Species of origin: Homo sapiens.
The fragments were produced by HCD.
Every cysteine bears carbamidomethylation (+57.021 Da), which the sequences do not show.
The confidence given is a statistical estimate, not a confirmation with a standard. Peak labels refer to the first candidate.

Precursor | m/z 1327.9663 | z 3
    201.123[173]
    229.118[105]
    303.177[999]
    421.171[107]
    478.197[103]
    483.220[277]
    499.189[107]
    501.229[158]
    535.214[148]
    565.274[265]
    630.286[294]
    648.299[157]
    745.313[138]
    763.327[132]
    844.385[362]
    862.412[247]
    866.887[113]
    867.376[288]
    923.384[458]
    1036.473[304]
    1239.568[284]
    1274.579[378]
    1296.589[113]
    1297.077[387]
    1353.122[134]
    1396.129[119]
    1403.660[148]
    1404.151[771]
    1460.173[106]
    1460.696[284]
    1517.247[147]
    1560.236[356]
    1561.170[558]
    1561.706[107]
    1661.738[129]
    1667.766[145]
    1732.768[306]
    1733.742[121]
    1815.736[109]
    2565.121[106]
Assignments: 201.12 = a2 | 229.12 = b2 | 303.18 = y2 | 421.17 = internal-GTFD | 483.22 = b6-H2O | 501.23 = b6 | 565.27 = y4 | 630.29 = b7-H2O | 648.30 = b7 | 745.31 = b8-H2O | 763.33 = b8 | 844.39 = b9-H2O | 866.89 = y16++ | 923.38 = y8 | 1036.47 = y9 | 1239.57 = y23++ | 1274.58 = y11 | 1297.08 = y24++ | 1404.15 = y26++ | 1460.70 = y27++ | 1517.25 = y28++ | 1661.74 = y15 | 1667.77 = y31++ | 1732.77 = y16
Best candidate: DLGGGTFDVSLLTIDN(deam)GVFEVVATNGDTHLGGEDFDQR
Confidence: 0.35
Alternatives: DLGGGTFDVSLLTIDNGVFEVVATNGDTHLGGEDFDQR isolated at M+1, 0.30; DLGGGTFDVSLLTIDNGVFEVVATN(deam)GDTHLGGEDFDQR, 0.25
Species: Homo sapiens | Observed mass: 3980.877 Da